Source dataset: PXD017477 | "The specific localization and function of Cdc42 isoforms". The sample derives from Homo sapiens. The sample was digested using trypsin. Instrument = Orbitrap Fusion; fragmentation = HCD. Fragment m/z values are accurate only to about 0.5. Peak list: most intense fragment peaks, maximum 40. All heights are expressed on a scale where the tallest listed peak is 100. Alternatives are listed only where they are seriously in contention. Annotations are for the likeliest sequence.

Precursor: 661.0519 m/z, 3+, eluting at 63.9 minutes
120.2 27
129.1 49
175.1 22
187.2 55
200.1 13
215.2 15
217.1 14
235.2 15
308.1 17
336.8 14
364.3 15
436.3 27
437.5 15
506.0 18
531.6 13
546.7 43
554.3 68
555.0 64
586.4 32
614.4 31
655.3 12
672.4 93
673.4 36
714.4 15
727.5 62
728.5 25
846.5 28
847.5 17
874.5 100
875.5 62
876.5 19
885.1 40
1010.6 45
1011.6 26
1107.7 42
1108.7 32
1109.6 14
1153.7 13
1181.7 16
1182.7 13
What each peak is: 175.1 y1 +R; 672.4 y6; 336.8 y6^2; 1010.6 y9 +PLK; 506.0 y9^2; 1107.7 y10 +P; 554.3 y10^2; 614.4 b5; 308.1 b5^2; 727.5 b6 +L; 364.3 b6^2; 874.5 b7 +F; 1181.7 b10 +PPL; 546.7 b14^3; 586.4 a5; 846.5 a7; 1153.7 a10; 120.2 Imm-F; 673.4 y6 isotope; 728.5 b6 isotope; 875.5 b7 isotope; 1011.6 y9 isotope; 1108.7 y10 isotope; 1182.7 b10 isotope
Possible identities:
1. VRFPNLFPPLKPETVAR 90%
Formula: C94H149N25O22; Monoisotopic mass: 1980.1309 Da; Precursor mass error: +1.5 ppm; Explained intensity: 69%; Protein's organism: Homo sapiens; Precursor neutral mass: 1980.134 Da; Residues whose order the peaks leave open: V1-N5, P9-L10, P12-T14, V15-A16